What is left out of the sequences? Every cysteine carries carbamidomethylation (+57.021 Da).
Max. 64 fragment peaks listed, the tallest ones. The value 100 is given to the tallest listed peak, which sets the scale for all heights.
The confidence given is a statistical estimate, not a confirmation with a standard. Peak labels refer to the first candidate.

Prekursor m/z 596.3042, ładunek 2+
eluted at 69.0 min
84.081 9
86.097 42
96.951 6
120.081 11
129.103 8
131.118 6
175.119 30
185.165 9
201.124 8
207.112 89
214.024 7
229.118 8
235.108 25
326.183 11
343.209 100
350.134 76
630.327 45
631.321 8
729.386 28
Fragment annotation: 86.097: imm. L/I | 120.081: imm. F | 175.119: y1 | 201.124: VT internal | 207.112: a2 | 229.118: DL internal | 235.108: b2 | 326.183: y3-NH3 | 343.209: y3 | 350.134: b3 | 630.327: y6 | 729.386: y7
Proposed peptide: SFDLVTADPAR, probability 99%
Molecular formula: C52H82N14O18; Precursor error: +0.6 ppm; Matched intensity: 90%; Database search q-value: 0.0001; Measured neutral mass: 1190.594 Da; Residues whose order the peaks leave open: S1-F2, T6-D8, P9-A10

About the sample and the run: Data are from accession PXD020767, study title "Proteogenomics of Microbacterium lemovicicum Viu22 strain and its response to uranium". Sample source (organism): Microbacterium sp. LEw-1055. Recorded for this sample: strain: Viu22. Cleavage enzyme: trypsin. Data acquired on Q Exactive HF.